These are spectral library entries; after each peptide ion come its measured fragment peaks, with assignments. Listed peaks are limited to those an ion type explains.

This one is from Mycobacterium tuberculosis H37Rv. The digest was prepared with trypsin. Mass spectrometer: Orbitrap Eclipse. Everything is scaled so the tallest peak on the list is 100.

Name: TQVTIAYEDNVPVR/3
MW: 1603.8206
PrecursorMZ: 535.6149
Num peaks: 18
136.075 65 imm Y
175.119 36 y(1)
186.123 13 y(3) 2+
230.113 31 b(2)
354.214 17 y(3)-NH3
371.240 100 y(3)
412.221 15 b(4)-H2O
470.310 15 y(4)
525.304 11 b(5)-H2O
584.353 32 y(5)
596.347 15 b(6)-H2O
614.352 14 b(6)
682.352 12 y(6)-NH3
699.381 47 y(6)
759.407 13 b(7)-H2O
811.402 27 y(7)-NH3
828.424 22 y(7)
991.491 11 y(8)
Reliability: very high

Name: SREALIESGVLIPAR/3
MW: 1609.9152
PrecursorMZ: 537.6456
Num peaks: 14
175.119 36 y(1)
326.182 13 y(3)-NH3
343.210 66 y(3)
456.294 54 y(4)
557.305 47 b(5)
569.379 100 y(5)
668.447 15 y(6)
670.388 36 b(6)
725.468 23 y(7)
799.427 29 b(7)
812.502 22 y(8)
941.546 13 y(9)
943.487 66 b(9)
1042.555 33 b(10)
Reliability: very high